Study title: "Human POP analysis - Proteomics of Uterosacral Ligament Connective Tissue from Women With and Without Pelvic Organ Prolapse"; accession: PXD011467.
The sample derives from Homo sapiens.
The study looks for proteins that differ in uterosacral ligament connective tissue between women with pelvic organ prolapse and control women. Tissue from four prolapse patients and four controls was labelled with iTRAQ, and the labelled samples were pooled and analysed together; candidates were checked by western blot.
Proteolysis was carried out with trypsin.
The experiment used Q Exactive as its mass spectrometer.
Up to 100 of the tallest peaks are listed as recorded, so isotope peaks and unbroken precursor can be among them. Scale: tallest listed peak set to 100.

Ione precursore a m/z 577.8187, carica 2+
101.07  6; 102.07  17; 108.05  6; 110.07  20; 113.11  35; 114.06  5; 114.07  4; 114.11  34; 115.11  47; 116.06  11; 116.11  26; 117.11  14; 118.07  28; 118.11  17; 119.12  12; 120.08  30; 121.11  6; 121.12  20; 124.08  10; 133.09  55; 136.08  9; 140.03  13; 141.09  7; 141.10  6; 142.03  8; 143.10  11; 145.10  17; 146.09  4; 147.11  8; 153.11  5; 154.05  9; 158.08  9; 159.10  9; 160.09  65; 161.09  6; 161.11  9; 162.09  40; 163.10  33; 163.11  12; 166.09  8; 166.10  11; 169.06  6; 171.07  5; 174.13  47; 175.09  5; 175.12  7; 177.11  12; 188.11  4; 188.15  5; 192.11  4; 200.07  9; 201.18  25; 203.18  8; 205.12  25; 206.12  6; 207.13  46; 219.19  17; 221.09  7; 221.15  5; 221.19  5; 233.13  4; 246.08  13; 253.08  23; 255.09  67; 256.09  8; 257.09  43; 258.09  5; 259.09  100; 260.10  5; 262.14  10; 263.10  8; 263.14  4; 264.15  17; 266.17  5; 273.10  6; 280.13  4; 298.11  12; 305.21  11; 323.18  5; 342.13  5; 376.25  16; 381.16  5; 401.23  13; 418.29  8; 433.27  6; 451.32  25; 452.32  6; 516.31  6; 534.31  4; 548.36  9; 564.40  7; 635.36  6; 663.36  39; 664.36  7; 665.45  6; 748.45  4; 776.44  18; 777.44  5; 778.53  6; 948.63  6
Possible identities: {"(+304.21)-AGTELVNF": 0.85}
PTMs: an iTRAQ 8-plex tag on the N-terminus
Molecular formula: C45[13C]7H83N12[15N]O16
Mass error: -5.0 ppm
Bonds covered: 7 of 7
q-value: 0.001
Protein: Apolipoprotein A-II (APOA2, P02652)
Taxon: Homo sapiens
Explained peaks: 113.11: reporter, 114.11: reporter, 115.11: reporter, 116.11: reporter, 117.11: reporter, 118.11: reporter, 119.12: reporter, 121.11: reporter, 121.12: reporter, 166.09: y1, 263.10: y2-NH3, 280.13: y2, 305.21: whole tag, 376.25: b1, 433.27: b2, 516.31: b3-H2O, 534.31: b3, 635.36: a4, 663.36: b4, 664.36: b4 isotope, 748.45: a5, 776.44: b5, 777.44: b5 isotope